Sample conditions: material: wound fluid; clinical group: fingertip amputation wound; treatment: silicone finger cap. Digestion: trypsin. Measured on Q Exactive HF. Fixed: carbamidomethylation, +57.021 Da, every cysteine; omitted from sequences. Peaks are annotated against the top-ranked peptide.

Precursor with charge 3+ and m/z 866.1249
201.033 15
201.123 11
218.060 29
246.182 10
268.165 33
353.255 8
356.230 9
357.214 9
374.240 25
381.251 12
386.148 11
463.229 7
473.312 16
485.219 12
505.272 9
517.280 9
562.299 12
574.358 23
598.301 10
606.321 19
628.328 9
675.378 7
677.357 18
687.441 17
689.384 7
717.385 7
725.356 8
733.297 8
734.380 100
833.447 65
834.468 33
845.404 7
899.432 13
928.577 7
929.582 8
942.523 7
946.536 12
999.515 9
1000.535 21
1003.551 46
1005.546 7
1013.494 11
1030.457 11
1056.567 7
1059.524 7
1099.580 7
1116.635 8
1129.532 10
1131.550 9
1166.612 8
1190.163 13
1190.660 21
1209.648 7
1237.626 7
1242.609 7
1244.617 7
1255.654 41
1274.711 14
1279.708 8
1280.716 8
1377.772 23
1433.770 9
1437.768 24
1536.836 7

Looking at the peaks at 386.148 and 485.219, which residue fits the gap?
Measured gap 99.071 versus residue mass 99.068: a match to valine (V).

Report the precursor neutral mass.
2595.353 Da = 3 × (m/z − 1.00728).

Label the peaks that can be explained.
b_2 = 218.060 | PAV internal = 268.165 | PAVL internal = 381.251 | b_4 = 386.148 | PIDH internal = 463.229 | b_5 = 485.219 | y_4 = 505.272 | PIDHV internal = 562.299 | b_6 = 598.301 | y_5 = 606.321 | y_6 = 677.357 | y_7 = 734.380 | y_8 = 833.447 | y_9 = 946.536 | y_10 = 1003.551 | y_20++ = 1056.567 | y_11 = 1116.635 | y_23++ = 1190.163 | y_23++ 13C = 1190.660 | y_13 = 1274.711 | y_14 = 1437.768 | y_15 = 1536.836

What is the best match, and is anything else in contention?
GCPAVLPIDHVYGTLGIVGATTTQR - confident, 99%

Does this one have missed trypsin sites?
None were missed.

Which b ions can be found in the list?
b2, b4, b5 and b6.

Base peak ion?
m/z: 734.380 | Ion: y_7 | Description: the last 7 residues (GATTTQR), charge 1+

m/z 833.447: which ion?
The ion y_8 gives the peak at m/z 833.447; it corresponds to the last 8 residues (VGATTTQR), charge 1+.